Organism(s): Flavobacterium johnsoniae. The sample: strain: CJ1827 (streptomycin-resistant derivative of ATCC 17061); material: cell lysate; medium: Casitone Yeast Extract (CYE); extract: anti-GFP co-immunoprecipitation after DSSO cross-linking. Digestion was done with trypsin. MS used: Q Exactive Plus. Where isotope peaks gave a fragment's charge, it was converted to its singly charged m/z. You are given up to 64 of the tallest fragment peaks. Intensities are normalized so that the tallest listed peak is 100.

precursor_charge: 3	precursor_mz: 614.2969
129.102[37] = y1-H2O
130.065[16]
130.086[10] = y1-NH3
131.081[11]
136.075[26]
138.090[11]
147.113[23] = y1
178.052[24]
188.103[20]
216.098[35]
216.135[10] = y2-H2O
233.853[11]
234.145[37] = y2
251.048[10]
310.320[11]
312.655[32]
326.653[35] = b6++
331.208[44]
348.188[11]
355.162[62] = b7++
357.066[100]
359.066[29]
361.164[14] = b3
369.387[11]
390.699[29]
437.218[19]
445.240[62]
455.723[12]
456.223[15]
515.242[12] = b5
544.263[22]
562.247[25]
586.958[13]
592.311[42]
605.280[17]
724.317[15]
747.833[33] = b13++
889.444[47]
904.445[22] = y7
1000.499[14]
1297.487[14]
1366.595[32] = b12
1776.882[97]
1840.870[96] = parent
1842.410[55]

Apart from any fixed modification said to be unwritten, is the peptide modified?
Yes. Modification entry: oxidation on M3.

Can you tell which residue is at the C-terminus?
Lysine, K.

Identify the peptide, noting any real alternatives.
RGM(ox)PGHGVEWNEQISK
Estimated confidence: 0.99

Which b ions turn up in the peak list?
b3, b5, b6, b7, b12 and b13.